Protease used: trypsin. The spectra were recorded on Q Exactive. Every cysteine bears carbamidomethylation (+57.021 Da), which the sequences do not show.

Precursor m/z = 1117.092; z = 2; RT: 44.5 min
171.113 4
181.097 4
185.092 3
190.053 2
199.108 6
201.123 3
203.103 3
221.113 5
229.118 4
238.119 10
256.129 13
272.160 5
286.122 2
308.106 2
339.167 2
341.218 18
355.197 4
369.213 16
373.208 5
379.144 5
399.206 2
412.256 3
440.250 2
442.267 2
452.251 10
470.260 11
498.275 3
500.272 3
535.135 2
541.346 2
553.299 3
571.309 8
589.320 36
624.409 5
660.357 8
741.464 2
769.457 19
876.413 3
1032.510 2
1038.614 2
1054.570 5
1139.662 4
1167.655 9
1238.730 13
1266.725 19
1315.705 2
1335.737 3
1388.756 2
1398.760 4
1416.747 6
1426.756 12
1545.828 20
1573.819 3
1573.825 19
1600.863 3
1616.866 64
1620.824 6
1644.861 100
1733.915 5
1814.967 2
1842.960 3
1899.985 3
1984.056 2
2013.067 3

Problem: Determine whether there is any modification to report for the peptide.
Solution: No.

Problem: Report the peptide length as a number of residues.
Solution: Residues: 21.

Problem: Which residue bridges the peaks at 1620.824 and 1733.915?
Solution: The gap amounts to 113.091; the matching residue is leucine or isoleucine (L/I) at residue mass 113.084.

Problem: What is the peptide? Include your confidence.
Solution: {"VETGIIRPGMLVCFAPTGLTT": 0.99}

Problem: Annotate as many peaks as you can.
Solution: 171.113 int(GI), 181.097 int(PT-H2O), 199.108 int(PT), 201.123 a2+, 203.103 y2-H2O+, 221.113 y2+, 229.118 b2+, 238.119 int(PTG-H2O), 256.129 int(PTG), 272.160 int(TGI), 286.122 int(PGM), 308.106 int(CF), 369.213 int(PTGL), 373.208 y4-H2O+, 379.144 int(CFA), 399.206 int(PGML), 470.260 int(PTGLT), 498.275 int(PGMLV), 500.272 b5+, 571.309 y6-H2O+, 589.320 y6+, 660.357 y7+, 741.464 a7+, 769.457 b7+, 1054.570 b10+, 1139.662 a11+, 1167.655 b11+, 1238.730 a12+, 1266.725 b12+, 1398.760 a13+, 1426.756 b13+, 1545.828 a14+, 1573.825 b14+, 1616.866 a15+, 1620.824 y15+, 1644.861 b15+, 1733.915 y16+, 1814.967 a17+, 1842.960 b17+, 1899.985 b18+, 2013.067 b19+